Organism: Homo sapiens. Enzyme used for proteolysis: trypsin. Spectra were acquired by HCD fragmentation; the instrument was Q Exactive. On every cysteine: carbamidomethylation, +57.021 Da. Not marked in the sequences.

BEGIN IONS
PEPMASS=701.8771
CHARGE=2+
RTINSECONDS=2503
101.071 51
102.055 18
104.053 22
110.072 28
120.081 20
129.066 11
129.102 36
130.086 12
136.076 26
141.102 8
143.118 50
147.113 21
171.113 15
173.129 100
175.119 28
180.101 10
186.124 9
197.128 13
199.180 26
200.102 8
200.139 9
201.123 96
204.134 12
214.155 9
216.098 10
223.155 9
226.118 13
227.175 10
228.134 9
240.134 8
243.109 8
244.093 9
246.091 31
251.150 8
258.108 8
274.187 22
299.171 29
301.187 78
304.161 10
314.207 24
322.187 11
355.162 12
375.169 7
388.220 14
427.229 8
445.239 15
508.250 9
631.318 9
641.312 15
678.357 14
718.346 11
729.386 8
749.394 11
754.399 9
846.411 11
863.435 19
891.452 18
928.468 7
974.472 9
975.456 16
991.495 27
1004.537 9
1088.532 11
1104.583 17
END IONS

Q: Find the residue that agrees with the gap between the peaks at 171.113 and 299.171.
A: Spacing 128.058 -> glutamine (Q), residue mass 128.059.

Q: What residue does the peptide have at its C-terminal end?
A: R, that is, arginine.

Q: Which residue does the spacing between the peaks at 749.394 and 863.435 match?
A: It works out to 114.041, which fits asparagine (N) (residue mass 114.043).

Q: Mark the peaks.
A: {"y1 +R": 175.119, "y2 +F": 322.187, "y4 +GE": 508.250, "y6 +GL": 678.357, "y7 +A": 749.394, "y8 +N": 863.435, "y9 +Q": 991.495, "y10 +I": 1104.583, "b2 +VA": 171.113, "b3 +Q": 299.171, "y8-NH3": 846.411, "y9-NH3": 974.472, "a2": 143.118, "internal GLG": 228.134, "internal NAG": 243.109, "internal IQNA": 427.229, "imm Q": 101.071, "imm E": 102.055, "imm F": 120.081}

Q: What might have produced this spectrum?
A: VAQIQNAGLGEFR (confidence 0.99)
Likely also present: MNLASEPQEVLHIGSAHNR (3+, m/z 701.69): b2 246.091, y6 641.312, y7 754.399, y8 891.452, y9 1004.537